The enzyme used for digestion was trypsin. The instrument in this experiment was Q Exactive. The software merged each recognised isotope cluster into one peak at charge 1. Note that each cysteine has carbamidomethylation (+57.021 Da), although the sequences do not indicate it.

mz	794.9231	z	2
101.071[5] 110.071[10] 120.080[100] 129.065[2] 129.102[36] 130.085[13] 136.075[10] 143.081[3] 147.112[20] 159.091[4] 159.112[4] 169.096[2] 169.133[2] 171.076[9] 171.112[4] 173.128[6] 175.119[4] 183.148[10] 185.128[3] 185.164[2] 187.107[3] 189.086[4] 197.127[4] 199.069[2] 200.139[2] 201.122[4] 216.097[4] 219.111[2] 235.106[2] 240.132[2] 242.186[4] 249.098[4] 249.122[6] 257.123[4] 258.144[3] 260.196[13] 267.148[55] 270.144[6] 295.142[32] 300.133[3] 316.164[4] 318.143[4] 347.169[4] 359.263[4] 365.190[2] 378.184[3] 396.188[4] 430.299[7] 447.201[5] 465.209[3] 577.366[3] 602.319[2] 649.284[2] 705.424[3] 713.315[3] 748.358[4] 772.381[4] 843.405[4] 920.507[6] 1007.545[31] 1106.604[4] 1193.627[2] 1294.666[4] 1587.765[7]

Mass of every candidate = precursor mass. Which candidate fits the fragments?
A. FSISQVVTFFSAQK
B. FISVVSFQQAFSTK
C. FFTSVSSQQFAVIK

Option C.

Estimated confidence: 99%
Explained peaks:
ion	m/z
y1	147.112
y2	260.196
y3	359.263
y4	430.299
y5	577.366
y6	705.424
y8	920.507
y9	1007.545
y10	1106.604
b2	295.142
b3	396.188
y1-H2O	129.102
y1-NH3	130.085
y2-H2O	242.186
b3-H2O	378.184
b4-H2O	465.209
a2	267.148
internal SV-CO	159.112
internal SV-H2O	169.096
internal TS-H2O	171.076
internal AV	171.112
internal SV	187.107
internal TS	189.086
internal SQ	216.097
internal FA	219.111
internal FT	249.122
internal QQ	257.123
internal QFA	347.169
imm Q	101.071
imm F	120.080